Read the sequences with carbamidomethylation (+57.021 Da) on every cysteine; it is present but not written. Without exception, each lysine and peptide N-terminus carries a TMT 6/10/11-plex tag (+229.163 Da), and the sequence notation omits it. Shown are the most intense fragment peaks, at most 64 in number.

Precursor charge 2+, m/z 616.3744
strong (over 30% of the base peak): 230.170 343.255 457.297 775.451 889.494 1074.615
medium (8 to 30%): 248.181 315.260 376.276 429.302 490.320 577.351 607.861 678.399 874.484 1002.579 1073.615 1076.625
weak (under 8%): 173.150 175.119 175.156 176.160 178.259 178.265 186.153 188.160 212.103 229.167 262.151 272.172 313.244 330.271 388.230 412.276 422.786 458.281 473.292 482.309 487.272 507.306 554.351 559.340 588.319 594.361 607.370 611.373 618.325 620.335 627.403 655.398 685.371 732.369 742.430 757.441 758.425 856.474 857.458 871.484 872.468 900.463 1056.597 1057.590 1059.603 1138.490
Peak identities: 212.103 int(NP); 230.170 cleaved tag; 315.260 a1; 343.255 b1; 376.276 y1; 388.230 y5++; 429.302 a2; 457.297 b2; 473.292 y2-NH3; 490.320 y2; 554.351 b3; 559.340 y3-H2O; 577.351 y3; 607.370 p-H2O++; 607.861 p-NH3++; 627.403 a4; 655.398 b4; 678.399 y4; 742.430 b5; 757.441 y5-H2O; 758.425 y5-NH3; 775.451 y5; 856.474 b6; 871.484 y6-H2O; 872.468 y6-NH3; 889.494 y6
Candidate peptides:
1. LNPTSNK | 99%
Matched intensity: 68%
Bonds covered: 6 of 6
Precursor neutral mass: 1230.734 Da
Order not fixed by the main ion series: none

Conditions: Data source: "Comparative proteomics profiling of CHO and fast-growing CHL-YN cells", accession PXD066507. The sample under study is from Cricetulus griseus. Conditions of this sample: tmt channels: CHO-K1-IgG cells, CHL-YN-IgG cells, lung tissue (triplicates); fraction: 12. Digestion protease: trypsin. Mass spectrometer: Orbitrap Fusion Lumos. Fragmentation method: HCD.